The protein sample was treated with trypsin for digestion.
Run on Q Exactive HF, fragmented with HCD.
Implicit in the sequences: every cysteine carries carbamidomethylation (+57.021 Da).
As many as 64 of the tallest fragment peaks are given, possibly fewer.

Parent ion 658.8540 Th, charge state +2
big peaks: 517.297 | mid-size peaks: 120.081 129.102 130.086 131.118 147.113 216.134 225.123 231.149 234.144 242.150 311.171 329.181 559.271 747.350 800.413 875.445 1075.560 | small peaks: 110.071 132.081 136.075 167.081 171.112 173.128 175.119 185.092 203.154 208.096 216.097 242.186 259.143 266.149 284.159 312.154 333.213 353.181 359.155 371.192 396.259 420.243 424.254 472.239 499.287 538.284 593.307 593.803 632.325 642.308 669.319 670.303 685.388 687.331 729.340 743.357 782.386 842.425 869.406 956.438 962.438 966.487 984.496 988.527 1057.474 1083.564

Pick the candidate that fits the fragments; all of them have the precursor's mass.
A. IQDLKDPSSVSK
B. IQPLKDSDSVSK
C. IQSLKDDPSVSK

C - IQSLKDDPSVSK.

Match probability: 0.99
Ion assignments: 147.113 -> y1 +K | 234.144 -> y2 +S | 333.213 -> y3 +V | 420.243 -> y4 +S | 517.297 -> y5 +P | 632.325 -> y6 +D | 747.350 -> y7 +D | 875.445 -> y8 +K | 988.527 -> y9 +L | 1075.560 -> y10 +S | 538.284 -> y10++ | 242.150 -> b2 +IQ | 329.181 -> b3 +S | 685.388 -> b6 +LKD | 800.413 -> b7 +D | 984.496 -> b9 +PS | 1083.564 -> b10 +V | 129.102 -> y1-H2O | 130.086 -> y1-NH3 | 216.134 -> y2-H2O | 499.287 -> y5-H2O | 729.340 -> y7-H2O | 593.307 -> y11-H2O++ | 593.803 -> y11-NH3++ | 225.123 -> b2-NH3 | 311.171 -> b3-H2O | 312.154 -> b3-NH3 | 424.254 -> b4-H2O | 966.487 -> b9-H2O | 167.081 -> int PS-H2O | 185.092 -> int PS | 216.097 -> int QS | 242.186 -> int LK | 266.149 -> int PSV-H2O | 284.159 -> int PSV | 359.155 -> int KDD | 371.192 -> int PSVS | 472.239 -> int LKDD